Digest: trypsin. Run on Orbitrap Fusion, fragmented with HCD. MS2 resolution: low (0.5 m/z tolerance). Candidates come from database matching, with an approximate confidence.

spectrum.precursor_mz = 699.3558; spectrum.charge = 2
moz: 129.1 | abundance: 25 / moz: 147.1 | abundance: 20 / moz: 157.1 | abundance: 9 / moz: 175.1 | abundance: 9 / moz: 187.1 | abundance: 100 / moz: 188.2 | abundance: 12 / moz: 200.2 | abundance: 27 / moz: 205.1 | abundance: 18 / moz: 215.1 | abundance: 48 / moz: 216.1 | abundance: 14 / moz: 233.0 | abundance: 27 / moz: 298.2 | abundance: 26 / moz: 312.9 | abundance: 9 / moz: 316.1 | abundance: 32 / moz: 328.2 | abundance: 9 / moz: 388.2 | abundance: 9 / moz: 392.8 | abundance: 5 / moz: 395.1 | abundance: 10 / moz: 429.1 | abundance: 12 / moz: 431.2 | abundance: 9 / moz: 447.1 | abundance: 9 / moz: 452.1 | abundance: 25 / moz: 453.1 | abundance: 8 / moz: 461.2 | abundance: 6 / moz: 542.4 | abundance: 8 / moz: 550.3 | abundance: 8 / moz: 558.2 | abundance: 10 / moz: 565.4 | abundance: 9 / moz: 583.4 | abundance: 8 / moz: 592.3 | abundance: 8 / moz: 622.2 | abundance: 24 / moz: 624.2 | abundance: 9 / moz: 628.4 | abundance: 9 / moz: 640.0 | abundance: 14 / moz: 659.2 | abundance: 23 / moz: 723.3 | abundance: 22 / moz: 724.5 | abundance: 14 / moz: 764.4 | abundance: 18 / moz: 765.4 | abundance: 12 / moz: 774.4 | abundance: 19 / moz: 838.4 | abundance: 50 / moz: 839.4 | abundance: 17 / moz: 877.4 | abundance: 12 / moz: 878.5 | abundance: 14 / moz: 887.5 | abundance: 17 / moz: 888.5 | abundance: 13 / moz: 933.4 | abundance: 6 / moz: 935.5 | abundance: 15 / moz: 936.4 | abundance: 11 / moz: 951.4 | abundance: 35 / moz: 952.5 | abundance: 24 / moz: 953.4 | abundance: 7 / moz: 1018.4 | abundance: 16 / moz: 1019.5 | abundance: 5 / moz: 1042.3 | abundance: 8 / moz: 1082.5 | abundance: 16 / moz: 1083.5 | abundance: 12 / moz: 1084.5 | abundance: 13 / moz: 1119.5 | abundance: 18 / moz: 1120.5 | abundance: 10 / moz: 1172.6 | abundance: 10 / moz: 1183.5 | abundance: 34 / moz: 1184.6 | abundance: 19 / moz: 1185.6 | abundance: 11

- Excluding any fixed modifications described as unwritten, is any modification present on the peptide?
  Yes. Reportable: oxidation on M11.

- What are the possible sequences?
  TLTMIDTGIGM[Oxidation]TK (high)

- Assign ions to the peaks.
  129.1 y(1)-18, 147.1 y(1), 187.1 a(2), 215.1 b(2), 298.2 b(3)-18, 316.1 b(3), 395.1 y(3), 429.1 b(4)-18, 447.1 b(4), 452.1 y(4), 453.1 y(4) 13C, 565.4 y(5), 592.3 y(11)^2, 622.2 y(6), 723.3 y(7), 838.4 y(8), 839.4 y(8) 13C, 933.4 y(9)-18, 951.4 y(9), 952.5 y(9) 13C, 1082.5 y(10), 1083.5 y(10) 13C, 1183.5 y(11), 1184.6 y(11) 13C

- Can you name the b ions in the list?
  b2, b3 and b4.

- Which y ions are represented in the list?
  y1, y3, y4, y5, y6, y7, y8, y9, y10 and y11.

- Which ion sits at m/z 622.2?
  m/z 622.2 is identified as y(6), representing the last 6 residues (GIGMTK), charge 1+.

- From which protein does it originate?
  Heat shock cognate protein HSP 90-beta (hsp90ab1, Q6AZV1), residues 83 to 95; it is shared, with other genes numbering 1.